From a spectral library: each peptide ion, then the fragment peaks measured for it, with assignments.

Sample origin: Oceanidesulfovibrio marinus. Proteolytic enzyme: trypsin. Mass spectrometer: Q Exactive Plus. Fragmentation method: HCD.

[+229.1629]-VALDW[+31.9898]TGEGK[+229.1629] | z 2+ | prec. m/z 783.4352
> 110.071  8
> 120.081  11
> 136.076  14
> 175.119  16
> 175.156  6
> 176.159  10
> 195.852  5
> 195.863  5
> 230.170  100 "whole tag"
> 242.113  8
> 248.180  24
> 260.124  6
> 282.123  5
> 290.150  6
> 301.243  28 "a1"
> 329.238  61 "b1"
> 341.181  5
> 372.280  5 "a2"
> 376.275  46 "y1"
> 400.275  41 "b2"
> 433.297  39 "y2"
> 475.344  11
> 513.359  20 "b3"
> 546.381  8
> 572.359  4
> 619.360  14 "y4"
> 628.386  46 "b4"
> 636.393  7
> 645.410  10
> 655.921  9
> 660.421  6
> 670.361  25
> 717.445  25
> 720.406  10 "y5"
> 723.424  6
> 740.392  7
> 741.433  6
> 751.449  7
> 751.858  8
> 752.398  10
> 761.417  6
> 761.920  7
> 769.432  5
> 769.925  6
> 774.426  16 "precursor-H2O^2"
> 775.473  12
> 775.960  22
> 830.529  11
> 846.457  5 "b5"
> 895.469  5
> 921.448  19 "y6-NH3"
> 938.478  26 "y6"
> 947.506  5 "b6"
> 959.569  6
> 966.508  7
> 1053.504  17 "y7"
> 1106.644  5
> 1133.565  12 "b8"
> 1166.586  11 "y8"
> 1207.699  5
> 1237.626  29 "y9"
> 1336.692  8
> 1407.730  14
> 1408.730  34
Match probability: 0.90

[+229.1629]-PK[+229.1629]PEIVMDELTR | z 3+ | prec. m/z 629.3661
> 101.071  20
> 102.055  16 "immonium E"
> 104.053  12 "immonium M"
> 110.071  14
> 120.081  10
> 133.043  9
> 158.092  9 "y1-NH3"
> 159.092  8
> 175.119  43 "y1"
> 176.159  9
> 199.071  8
> 212.103  16
> 213.087  12
> 217.082  9
> 229.155  11
> 230.170  76 "whole tag"
> 237.167  27
> 259.139  9 "y2-NH3"
> 274.187  82
> 301.244  17
> 328.746  21
> 329.237  25
> 342.743  53 "b2^2"
> 343.250  20
> 376.275  41
> 389.250  14 "y3"
> 395.216  29
> 426.214  11
> 426.715  12
> 455.791  32 "b4^2"
> 458.280  12
> 460.271  9
> 462.245  16
> 473.328  100
> 512.334  21 "b5^2"
> 515.788  11
> 518.294  36 "y4"
> 529.317  9
> 544.365  25
> 561.867  24 "b6^2"
> 575.334  17
> 576.354  19
> 586.339  57
> 608.342  88
> 658.450  12
> 684.901  52 "b8^2"
> 704.385  12
> 720.379  13
> 747.893  15
> 749.423  40 "b9^2"
> 764.360  10 "y6"
> 775.418  27
> 779.892  10
> 789.424  24
> 807.416  11
> 828.963  11
> 852.424  9
> 863.427  9 "y7"
> 864.483  39
> 865.484  49
> 902.509  15
> 1030.567  11
> 1202.608  16 "y10"
> 1228.522  9
Match probability: 0.99

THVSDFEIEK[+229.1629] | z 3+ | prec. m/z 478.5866
> 102.055  27 "immonium E"
> 110.071  11 "immonium H"
> 115.086  8
> 120.081  30 "immonium F"
> 136.075  11
> 175.119  12
> 217.081  8
> 220.507  7
> 220.518  10
> 220.955  8
> 230.095  10
> 230.170  66 "whole tag"
> 237.168  14
> 239.113  23 "b2"
> 244.156  10 "y2-H2O^2"
> 248.180  16
> 258.090  15
> 297.655  15
> 305.179  31
> 331.217  13
> 338.181  20 "b3"
> 351.177  6
> 361.684  11
> 376.275  77 "y1"
> 386.692  9
> 395.697  13
> 401.697  12
> 402.255  11
> 436.207  8
> 444.205  6
> 447.909  13
> 450.205  6
> 451.909  6
> 453.915  7
> 457.913  10
> 463.257  9
> 466.238  6
> 471.932  10
> 472.260  7
> 473.328  52
> 480.234  10
> 487.305  15 "y2-H2O"
> 504.334  6
> 505.317  81 "y2"
> 537.767  25
> 540.241  16 "b5"
> 551.290  6
> 570.343  18
> 587.324  15
> 587.373  6
> 601.814  9
> 618.402  22 "y3"
> 627.367  11
> 637.334  43
> 637.833  100
> 639.337  67
> 659.313  6 "a6"
> 687.309  15 "b6"
> 700.408  22
> 705.404  9
> 816.352  19 "b7"
> 823.442  8
> 860.439  25
> 1117.530  7
Match probability: 0.99

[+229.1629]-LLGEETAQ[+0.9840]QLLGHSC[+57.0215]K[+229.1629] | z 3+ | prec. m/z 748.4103
> 101.071  20 "immonium Q"
> 102.055  22 "immonium E"
> 110.071  65 "immonium H"
> 120.081  26
> 136.076  21
> 155.081  52
> 167.093  12 "internal GH-CO"
> 175.119  34
> 195.087  15 "internal GH"
> 201.087  22 "internal AQ[+0.9840]"
> 226.155  23
> 230.113  20 "internal Q[+0.9840]Q-CO"
> 230.170  71 "whole tag"
> 240.097  12
> 248.180  37
> 254.149  42
> 258.108  17 "internal Q[+0.9840]Q"
> 343.253  30 "b1"
> 371.696  15 "y4-H2O^2"
> 376.275  61 "y1"
> 380.702  59 "y4^2"
> 391.693  12
> 409.212  45 "y5^2"
> 427.744  23
> 436.749  19
> 456.338  15 "b2"
> 463.263  51
> 465.754  28 "y6^2"
> 472.268  26
> 477.323  22
> 522.297  13 "y7^2"
> 536.306  42 "y2"
> 536.789  30
> 577.814  11 "y8-NH3^2"
> 584.352  28
> 590.408  13
> 623.337  96 "y3"
> 624.823  82
> 636.355  28
> 642.403  12 "b4"
> 657.368  20
> 685.399  21
> 721.446  14
> 740.874  12
> 742.405  26 "precursor-H2O^3"
> 742.737  47 "precursor-NH3^3"
> 760.398  38 "y4"
> 771.443  22 "b5"
> 785.435  27
> 817.418  100 "y5"
> 832.432  15
> 854.474  11
> 872.491  30 "b6"
> 890.493  13
> 930.503  36 "y6"
> 931.501  37 "y6 M+1"
> 943.529  40 "b7"
> 995.498  26
> 1043.544  21
> 1044.560  15
> 1072.573  33 "b8"
> 1200.629  33 "b9"
> 1313.713  18 "b10"
> 1483.819  15 "b12"
Match probability: 0.98